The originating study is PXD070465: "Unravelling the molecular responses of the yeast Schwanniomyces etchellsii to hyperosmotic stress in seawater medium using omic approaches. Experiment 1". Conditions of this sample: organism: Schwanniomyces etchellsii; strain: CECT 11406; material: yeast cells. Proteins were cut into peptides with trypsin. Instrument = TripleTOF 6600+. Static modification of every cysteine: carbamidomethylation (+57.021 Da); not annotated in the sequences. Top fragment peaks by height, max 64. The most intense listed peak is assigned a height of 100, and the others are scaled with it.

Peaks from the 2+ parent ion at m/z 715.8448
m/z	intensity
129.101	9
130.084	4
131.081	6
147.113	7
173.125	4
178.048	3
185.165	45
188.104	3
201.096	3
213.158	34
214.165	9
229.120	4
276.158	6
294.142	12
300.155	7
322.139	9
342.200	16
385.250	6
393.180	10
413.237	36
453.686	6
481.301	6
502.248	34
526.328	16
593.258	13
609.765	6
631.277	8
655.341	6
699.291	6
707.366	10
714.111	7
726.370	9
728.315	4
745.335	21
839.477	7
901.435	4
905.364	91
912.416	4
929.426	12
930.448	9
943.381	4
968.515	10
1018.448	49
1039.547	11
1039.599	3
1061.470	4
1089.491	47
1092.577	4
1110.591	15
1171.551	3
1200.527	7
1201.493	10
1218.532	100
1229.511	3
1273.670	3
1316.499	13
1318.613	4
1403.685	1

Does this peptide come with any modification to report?
No modification to report.

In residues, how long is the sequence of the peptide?
Its length is 12 residues.

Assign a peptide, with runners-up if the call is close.
LVEALCNEPEEK, 99%

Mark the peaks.
y(1)	147.11
y(2)	276.16
y(4)	502.25
y(6)	745.34
y(7)	905.36
y(8)	1018.45
y(9)	1089.49
y(10)	1218.53
y(10)++	609.77
b(2)	213.16
b(3)	342.20
b(4)	413.24
b(5)	526.33
b(8)	929.43
y(1)-H2O	129.10
y(6)-NH3	728.32
y(10)-H2O	1200.53
y(10)-NH3	1201.49
b(8)-NH3	912.42
a(2)	185.17
internal VEA	300.16

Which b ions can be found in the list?
b2, b3, b4, b5 and b8.

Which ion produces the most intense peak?
The ion observed at m/z 1218.532 is y(10). It represents the last 10 residues (EALCNEPEEK), charge 1+.

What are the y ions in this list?
y1, y2, y4, y6, y7, y8, y9 and y10.

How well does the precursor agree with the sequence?
The theoretical value, m/z 715.8452, yields a relative error of -0.6 ppm.